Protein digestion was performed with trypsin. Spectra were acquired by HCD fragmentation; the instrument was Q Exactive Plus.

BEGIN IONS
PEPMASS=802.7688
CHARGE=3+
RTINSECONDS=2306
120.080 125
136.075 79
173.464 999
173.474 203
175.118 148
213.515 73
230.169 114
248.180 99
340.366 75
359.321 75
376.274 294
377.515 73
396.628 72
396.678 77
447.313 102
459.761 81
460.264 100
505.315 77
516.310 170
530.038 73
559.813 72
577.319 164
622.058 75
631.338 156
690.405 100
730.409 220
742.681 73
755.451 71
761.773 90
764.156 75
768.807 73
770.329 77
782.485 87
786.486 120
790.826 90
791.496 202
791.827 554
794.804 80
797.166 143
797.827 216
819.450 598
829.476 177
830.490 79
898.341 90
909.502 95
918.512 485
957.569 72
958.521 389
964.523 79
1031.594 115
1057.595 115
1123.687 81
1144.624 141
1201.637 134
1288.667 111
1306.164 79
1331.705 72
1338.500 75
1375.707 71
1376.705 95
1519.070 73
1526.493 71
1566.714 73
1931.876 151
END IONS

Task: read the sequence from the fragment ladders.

For the precursor at m/z 802.7688 in charge state 3+, the neutral mass is 2405.285 Da.

We read the y series from the C-terminus, starting from water plus a proton (19.018):
y1 175.118: +156.100 = R
y(n) 516.310: +341.192 = an unread stretch
y(n) 631.338: +115.028 = D
y(n) 730.409: +99.071 = V
y(n) 829.476: +99.067 = V
y(n) 958.521: +129.045 = E
y(n) 1057.595: +99.074 = V
y(n) 1144.624: +87.029 = S
y(n) 1201.637: +57.013 = G
y(n) 1288.667: +87.030 = S
y(n) 1375.707: +87.040 = S
Mass difference, last y ion to MH+: 1030.58 = an unread stretch

In the b series, reading runs from the N-terminus and begins at a proton (1.007):
b(n) 577.319: +576.312 = an unread stretch
b(n) 690.405: +113.086 = L/I
b(n) 819.450: +129.045 = E
b(n) 918.512: +99.062 = V
b(n) 1031.594: +113.082 = L/I

Reading, N- to C-terminus: <gap 576.312>LEVLSSGSVEVVD<gap 341.192>R (unresolved stretches are given as masses). Mass does not tell L from I, so L stands for either.

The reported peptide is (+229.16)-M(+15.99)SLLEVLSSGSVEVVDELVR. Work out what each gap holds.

(+229.16)-M(+15.99)SL weighs 576.314, for the gap of 576.312.
ELV weighs 341.195, for the gap of 341.192.
Its calculated mass is 2405.293 Da, and the precursor gives 2405.285.

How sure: 0.99
Annotated peaks:
175.118 y(1)
230.169 tag ion
516.310 y(4)
577.319 b(3)
631.338 y(5)
690.405 b(4)
730.409 y(6)
755.451 b(5)-CH4SO
819.450 b(5)
829.476 y(7)
918.512 b(6)
958.521 y(8)
1031.594 b(7)
1057.595 y(9)
1144.624 y(10)
1201.637 y(11)
1288.667 y(12)
1331.705 b(11)-H2O
1375.707 y(13)
1376.705 y(13) M+1